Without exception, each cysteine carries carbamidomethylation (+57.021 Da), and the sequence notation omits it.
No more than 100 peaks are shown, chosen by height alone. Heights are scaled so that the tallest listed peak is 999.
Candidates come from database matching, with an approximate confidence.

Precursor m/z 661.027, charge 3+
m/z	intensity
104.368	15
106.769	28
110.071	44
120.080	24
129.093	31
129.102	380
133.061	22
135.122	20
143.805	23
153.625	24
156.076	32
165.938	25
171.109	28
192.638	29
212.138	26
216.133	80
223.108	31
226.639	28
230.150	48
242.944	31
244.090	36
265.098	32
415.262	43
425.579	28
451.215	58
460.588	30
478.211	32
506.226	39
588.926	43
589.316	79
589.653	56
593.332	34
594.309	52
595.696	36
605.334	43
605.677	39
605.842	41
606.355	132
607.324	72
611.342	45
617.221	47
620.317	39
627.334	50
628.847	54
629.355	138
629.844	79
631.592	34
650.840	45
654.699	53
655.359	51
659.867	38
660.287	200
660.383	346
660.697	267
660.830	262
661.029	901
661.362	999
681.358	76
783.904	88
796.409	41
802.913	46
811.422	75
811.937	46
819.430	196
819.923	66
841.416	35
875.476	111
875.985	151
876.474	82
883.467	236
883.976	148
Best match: SKKAALEKSLEDTKNRY
Chance of being right: 90%
Modified residues: none | Molecular formula: C85H145N25O29 | Calculated monoisotopic mass: 1980.0640 Da | Intensity explained: 44% | Cleavages seen: 6 of 16 | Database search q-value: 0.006 | Species: Homo sapiens | Measured neutral mass: 1980.059 Da | Residues whose order the peaks leave open: S1-K2, A5-E7, K8-E11, T13-Y17
Peak labels: 681.358 y5, 796.409 y6 +D, 627.334 y10++, 783.904 y13++ +ALE, 819.430 y14++ +A, 883.467 y15++ +K, 589.316 y15+++, 216.133 b2 +SK, 415.262 b4 +KA, 593.332 b11++, 655.359 precursor-NH3+++, 661.029 precursor+++, 589.653 y15+++ isotope, 661.362 precursor+++ isotope, 883.976 y15++ isotope

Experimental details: Organism: Homo sapiens. Conditions of this sample: material: sperm; extract: acid-extracted protamines, gel bands of protamine 1 and 2. The peptides come from proteins digested with chymotrypsin. Instrument used: Orbitrap Fusion Lumos.